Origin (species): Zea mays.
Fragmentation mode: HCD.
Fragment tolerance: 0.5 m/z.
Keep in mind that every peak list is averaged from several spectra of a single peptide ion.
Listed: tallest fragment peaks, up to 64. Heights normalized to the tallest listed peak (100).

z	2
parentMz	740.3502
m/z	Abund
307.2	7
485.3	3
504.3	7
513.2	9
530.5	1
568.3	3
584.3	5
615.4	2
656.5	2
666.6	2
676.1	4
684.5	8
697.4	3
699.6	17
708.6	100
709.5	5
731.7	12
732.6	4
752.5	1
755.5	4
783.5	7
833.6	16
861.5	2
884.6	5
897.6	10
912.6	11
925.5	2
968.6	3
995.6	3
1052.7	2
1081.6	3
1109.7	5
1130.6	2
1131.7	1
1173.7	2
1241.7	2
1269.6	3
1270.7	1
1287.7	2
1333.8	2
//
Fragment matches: 307.2 [y2 +C(cam)K]; 568.3 [y5 +M(ox)GG]; 697.4 [y6 +E]; 925.5 [y8 +EV]; 1081.6 [y10 +GV]; 676.1 [y12^2+ +RL]; 684.5 [b6]; 783.5 [b7 +V]; 912.6 [b8 +E]; 1173.7 [b11 +M(ox)GG]; 666.6 [b6-18]; 656.5 [a6]; 755.5 [a7]; 884.6 [a8]; 731.7 [parent-18^2+]
Hits: {"ERLGVEVEM(ox)GGC(cam)K": "confident, 99%"}
Calculated monoisotopic mass: 1478.6857 Da; Cleavages seen: 7 of 12; Order taken from the database: R2-L3, G4-V5, M9-G11, C12-K13